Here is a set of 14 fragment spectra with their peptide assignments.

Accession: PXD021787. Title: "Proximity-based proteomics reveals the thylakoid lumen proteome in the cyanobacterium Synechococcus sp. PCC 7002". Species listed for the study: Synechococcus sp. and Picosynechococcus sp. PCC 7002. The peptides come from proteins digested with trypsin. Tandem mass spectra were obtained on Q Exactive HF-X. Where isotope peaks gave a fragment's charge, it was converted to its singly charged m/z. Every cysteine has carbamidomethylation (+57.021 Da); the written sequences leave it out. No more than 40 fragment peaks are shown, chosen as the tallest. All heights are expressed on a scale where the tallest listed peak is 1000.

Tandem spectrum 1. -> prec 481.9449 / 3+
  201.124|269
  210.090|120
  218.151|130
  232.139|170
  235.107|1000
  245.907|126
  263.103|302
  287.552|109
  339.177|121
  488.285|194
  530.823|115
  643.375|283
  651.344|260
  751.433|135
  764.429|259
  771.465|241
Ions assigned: 201.124 is y2-NH3, 218.151 is y2, 235.107 is a2, 263.103 is b2, 643.375 is y6, 771.465 is y7
Putative peptide: DFITPVKPNTIAK (90%)
Modified residues: none
Bonds covered: 4 of 12

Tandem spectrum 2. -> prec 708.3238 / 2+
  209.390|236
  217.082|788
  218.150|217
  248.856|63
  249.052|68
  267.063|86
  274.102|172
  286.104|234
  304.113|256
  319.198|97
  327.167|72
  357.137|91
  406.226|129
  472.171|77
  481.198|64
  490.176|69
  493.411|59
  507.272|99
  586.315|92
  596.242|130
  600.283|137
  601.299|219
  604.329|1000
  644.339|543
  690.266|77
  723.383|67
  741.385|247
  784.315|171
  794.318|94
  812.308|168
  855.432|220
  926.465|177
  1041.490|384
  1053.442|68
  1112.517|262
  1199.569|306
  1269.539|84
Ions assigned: 217.082 is b2, 218.150 is y2, 274.102 is internal SAD, 286.104 is b3-H2O, 304.113 is b3, 319.198 is y3, 357.137 is b4-H2O, 406.226 is y4, 472.171 is b5-H2O, 490.176 is b5, 507.272 is y5, 586.315 is y6-H2O, 600.283 is y12^2, 604.329 is y6, 723.383 is y7-H2O, 741.385 is y7, 784.315 is a8, 794.318 is b8-H2O, 812.308 is b8, 855.432 is y8, 926.465 is y9, 1041.490 is y10, 1112.517 is y11, 1199.569 is y12, 1269.539 is b13
Putative peptide: SESADANHPTSTAK (99%)
Modified residues: none
Bonds covered: 12 of 13

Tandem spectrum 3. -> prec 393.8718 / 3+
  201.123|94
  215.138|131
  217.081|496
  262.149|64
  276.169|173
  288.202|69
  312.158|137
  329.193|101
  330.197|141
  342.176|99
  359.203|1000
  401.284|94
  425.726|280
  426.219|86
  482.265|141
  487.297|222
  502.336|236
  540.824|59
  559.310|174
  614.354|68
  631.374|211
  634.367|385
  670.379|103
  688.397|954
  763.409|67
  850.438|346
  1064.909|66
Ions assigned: 201.123 is internal IS, 217.081 is b2, 262.149 is y2, 276.169 is internal FK, 312.158 is b3-H2O, 342.176 is y3-NH3, 359.203 is y3, 425.726 is y7^2, 482.265 is y8^2, 487.297 is y4, 634.367 is y5, 763.409 is y6, 850.438 is y7
Putative peptide: SEISEFKPSR (99%)
Modified residues: none
Bonds covered: 7 of 9

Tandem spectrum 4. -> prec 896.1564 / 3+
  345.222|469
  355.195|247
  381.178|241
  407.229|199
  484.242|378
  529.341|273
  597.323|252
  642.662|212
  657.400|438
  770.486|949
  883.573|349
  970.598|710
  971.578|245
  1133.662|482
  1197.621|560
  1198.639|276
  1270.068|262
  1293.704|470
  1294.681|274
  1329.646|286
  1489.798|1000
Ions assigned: 345.222 is y3, 355.195 is internal PEK, 529.341 is y5, 597.323 is internal PEKEI, 657.400 is y6, 770.486 is y7, 883.573 is y8, 970.598 is y9, 1133.662 is y10, 1197.621 is b11, 1293.704 is y11, 1294.681 is b12, 1489.798 is y13
Putative peptide: VSLTEAPEKEIPVCYSILQALGLR (90%)
Modified residues: only the fixed ones
Bonds covered: 10 of 23

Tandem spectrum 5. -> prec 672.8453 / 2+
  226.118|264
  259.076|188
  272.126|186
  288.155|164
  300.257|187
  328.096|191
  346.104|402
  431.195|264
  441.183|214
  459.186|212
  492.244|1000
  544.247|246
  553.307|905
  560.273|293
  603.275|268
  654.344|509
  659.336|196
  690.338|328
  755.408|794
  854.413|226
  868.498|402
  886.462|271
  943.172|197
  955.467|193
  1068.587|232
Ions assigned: 259.076 is b2-H2O, 346.104 is b3-H2O, 459.186 is b4-H2O, 553.307 is y5, 654.344 is y6, 755.408 is y7, 868.498 is y8, 1068.587 is y10
Putative peptide: EM[Oxidation]SLITTPPPSR (90%)
Modified residues: oxidation on M2
Bonds covered: 5 of 11

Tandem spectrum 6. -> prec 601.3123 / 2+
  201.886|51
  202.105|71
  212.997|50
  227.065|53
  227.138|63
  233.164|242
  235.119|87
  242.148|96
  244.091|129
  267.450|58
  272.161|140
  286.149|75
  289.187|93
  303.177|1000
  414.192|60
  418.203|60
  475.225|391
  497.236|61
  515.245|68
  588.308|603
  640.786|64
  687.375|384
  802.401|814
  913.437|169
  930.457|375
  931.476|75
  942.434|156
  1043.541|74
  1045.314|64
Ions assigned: 242.148 is internal LQ, 244.091 is internal QD, 272.161 is b3, 286.149 is y2-NH3, 303.177 is y2, 418.203 is y3, 475.225 is y4, 497.236 is b5-H2O, 515.245 is b5, 588.308 is y5, 687.375 is y6, 802.401 is y7, 913.437 is y8-NH3, 930.457 is y8, 1043.541 is y9
Putative peptide: TGLQDVLGDQR (99%)
Modified residues: none
Bonds covered: 8 of 10

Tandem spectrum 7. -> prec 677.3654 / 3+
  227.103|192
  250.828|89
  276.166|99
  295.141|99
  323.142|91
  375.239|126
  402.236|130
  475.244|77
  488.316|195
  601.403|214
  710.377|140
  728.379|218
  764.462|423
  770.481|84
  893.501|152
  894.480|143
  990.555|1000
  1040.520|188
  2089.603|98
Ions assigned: 227.103 is internal PE, 488.316 is y4, 601.403 is y5, 728.379 is b6, 764.462 is y6, 893.501 is y7, 990.555 is y8, 1040.520 is b9
Putative peptide: EKLELDPSQPEYLITVR (90%)
Modified residues: none
Bonds covered: 6 of 16

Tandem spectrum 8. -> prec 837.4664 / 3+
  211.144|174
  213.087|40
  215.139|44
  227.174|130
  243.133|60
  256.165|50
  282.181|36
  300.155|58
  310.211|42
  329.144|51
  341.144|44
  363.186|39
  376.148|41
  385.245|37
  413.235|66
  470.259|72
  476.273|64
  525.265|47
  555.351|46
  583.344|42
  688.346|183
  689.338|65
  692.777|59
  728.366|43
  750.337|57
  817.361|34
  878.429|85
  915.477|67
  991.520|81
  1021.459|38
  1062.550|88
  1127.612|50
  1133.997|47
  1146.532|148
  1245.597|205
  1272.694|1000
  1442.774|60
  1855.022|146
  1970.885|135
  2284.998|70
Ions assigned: 211.144 is internal IP, 215.139 is internal TI, 227.174 is internal LL, 243.133 is internal LE, 256.165 is b3, 282.181 is internal PIA, 300.155 is internal LEG, 329.144 is internal AAGE, 385.245 is internal TIGL, 413.235 is internal GLLE, 525.265 is b6-H2O, 750.337 is y6, 878.429 is y7, 991.520 is y8, 1062.550 is y9, 1272.694 is y11, 1442.774 is y13, 1855.022 is y17
Putative peptide: IAAGETIGLLEGIPIAIKDNLCTK (90%)
Modified residues: only the fixed ones
Bonds covered: 8 of 23

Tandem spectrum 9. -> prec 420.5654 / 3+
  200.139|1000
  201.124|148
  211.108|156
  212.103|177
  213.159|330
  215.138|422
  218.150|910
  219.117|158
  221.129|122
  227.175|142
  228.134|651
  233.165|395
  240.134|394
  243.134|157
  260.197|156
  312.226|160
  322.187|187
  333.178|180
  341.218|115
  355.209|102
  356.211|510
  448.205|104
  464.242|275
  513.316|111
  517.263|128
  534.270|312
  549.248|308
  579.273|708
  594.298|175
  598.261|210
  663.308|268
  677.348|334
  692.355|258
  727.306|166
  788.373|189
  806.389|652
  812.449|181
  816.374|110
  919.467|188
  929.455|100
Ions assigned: 200.139 is y2-H2O, 201.124 is y2-NH3, 218.150 is y2, 227.175 is b2, 333.178 is y3, 341.218 is b3, 448.205 is y4, 517.263 is y9^2, 549.248 is y5, 677.348 is y6, 788.373 is y7-H2O, 806.389 is y7, 919.467 is y8
Putative peptide: ILNIEKTDDAK (99%)
Modified residues: none
Bonds covered: 8 of 10

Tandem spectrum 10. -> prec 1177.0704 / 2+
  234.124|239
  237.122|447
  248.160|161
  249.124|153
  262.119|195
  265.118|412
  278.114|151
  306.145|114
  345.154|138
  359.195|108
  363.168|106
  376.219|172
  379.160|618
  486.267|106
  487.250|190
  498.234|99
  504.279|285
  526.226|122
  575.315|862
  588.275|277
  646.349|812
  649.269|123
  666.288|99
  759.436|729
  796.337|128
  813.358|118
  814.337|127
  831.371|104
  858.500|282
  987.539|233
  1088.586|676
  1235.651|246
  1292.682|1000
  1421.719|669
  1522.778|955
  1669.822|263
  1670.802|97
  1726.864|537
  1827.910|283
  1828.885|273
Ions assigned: 234.124 is internal NF-CO, 237.122 is a2, 248.160 is y2, 249.124 is internal FT, 262.119 is internal NF, 265.118 is b2, 278.114 is internal YN, 306.145 is internal FTG, 345.154 is internal NFT-H2O, 359.195 is y3-NH3, 363.168 is internal NFT, 376.219 is y3, 379.160 is b3, 486.267 is y4-H2O, 487.250 is y4-NH3, 498.234 is a4, 504.279 is y4, 526.226 is b4, 575.315 is y5, 646.349 is y6, 666.288 is b6-H2O, 759.436 is y7, 813.358 is b7-H2O, 814.337 is b7-NH3, 831.371 is b7, 858.500 is y8, 987.539 is y9, 1088.586 is y10, 1235.651 is y11, 1292.682 is y12, 1421.719 is y13, 1522.778 is y14, 1669.822 is y15, 1726.864 is y16, 1827.910 is y17
Putative peptide: TYNFTGFTEGFTEVLAAQQTK (99%)
Modified residues: none
Bonds covered: 18 of 20

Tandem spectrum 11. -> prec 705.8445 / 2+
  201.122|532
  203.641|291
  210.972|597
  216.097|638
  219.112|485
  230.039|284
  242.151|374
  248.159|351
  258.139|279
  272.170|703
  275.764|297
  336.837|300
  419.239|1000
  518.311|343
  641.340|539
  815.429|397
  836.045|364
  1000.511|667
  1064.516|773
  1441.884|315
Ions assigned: 219.112 is b2, 272.170 is y2, 419.239 is y3, 518.311 is y4, 1064.516 is y9
Putative peptide: FAQGQDM[Oxidation]VVFPR (90%)
Modified residues: oxidation on M7
Bonds covered: 5 of 11

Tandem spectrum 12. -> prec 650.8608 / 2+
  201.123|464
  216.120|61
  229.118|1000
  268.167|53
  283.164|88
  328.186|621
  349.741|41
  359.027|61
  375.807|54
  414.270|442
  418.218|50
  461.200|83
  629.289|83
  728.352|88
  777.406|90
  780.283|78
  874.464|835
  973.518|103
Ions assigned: 201.123 is a2, 229.118 is b2, 268.167 is internal PAV, 328.186 is b3, 414.270 is y4, 461.200 is internal PSFE, 629.289 is internal PSFEPA, 777.406 is y7, 874.464 is y8
Putative peptide: DLVVPSFEPAVK (90%)
Modified residues: none
Bonds covered: 5 of 11

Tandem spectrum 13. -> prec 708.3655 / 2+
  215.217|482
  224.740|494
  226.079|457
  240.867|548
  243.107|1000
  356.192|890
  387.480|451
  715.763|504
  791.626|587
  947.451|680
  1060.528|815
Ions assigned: 226.079 is b2-NH3, 243.107 is b2, 356.192 is b3, 947.451 is y8, 1060.528 is y9
Putative peptide: NQLLQQATDQTR (90%)
Modified residues: none
Bonds covered: 3 of 11

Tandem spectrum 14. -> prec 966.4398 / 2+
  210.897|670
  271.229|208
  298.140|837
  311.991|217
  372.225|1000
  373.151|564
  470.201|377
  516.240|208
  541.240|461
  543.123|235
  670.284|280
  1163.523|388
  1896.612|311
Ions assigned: 298.140 is internal PAE, 372.225 is y4, 373.151 is b3, 470.201 is b4, 541.240 is b5, 670.284 is b6, 1163.523 is y10
Putative peptide: [Gln->pyro-Glu]-QFNPAEVEEKEEM[Oxidation]PGAK (90%)
Modified residues: cyclisation to pyroglutamate on the N-terminus and oxidation on M13
Bonds covered: 6 of 16